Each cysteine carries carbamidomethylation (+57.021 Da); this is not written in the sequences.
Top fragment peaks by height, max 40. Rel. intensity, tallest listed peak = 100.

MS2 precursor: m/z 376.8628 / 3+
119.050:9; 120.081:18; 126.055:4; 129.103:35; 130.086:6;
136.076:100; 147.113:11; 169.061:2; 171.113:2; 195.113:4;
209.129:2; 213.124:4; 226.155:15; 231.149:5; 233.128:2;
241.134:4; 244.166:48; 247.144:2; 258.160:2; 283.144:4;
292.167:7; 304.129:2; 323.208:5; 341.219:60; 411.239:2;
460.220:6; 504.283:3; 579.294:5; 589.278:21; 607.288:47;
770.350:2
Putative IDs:
1. EGYKFYPPK (99%)
Mods: none; Precursor mass error: +1.3 ppm; Share of listed intensity explained: 84%; Backbone bonds with an ion: 4 of 8; Species: Homo sapiens
Identified fragments: {"imm Y": 136.076, "y3": 341.219, "y2": 244.166, "b5-H2O": 607.288, "y1-H2O": 129.103, "imm F": 120.081, "y2-H2O": 226.155, "y1": 147.113, "int YK": 292.167, "y1-NH3": 130.086, "b4-H2O": 460.220, "y3-H2O": 323.208, "int PP": 195.113, "y4": 504.283, "y3^2+": 171.113, "b6-H2O": 770.350, "b2-H2O": 169.061}

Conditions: The sample under study is from Homo sapiens. Cleavage enzyme: trypsin. The spectra were recorded with HCD fragmentation.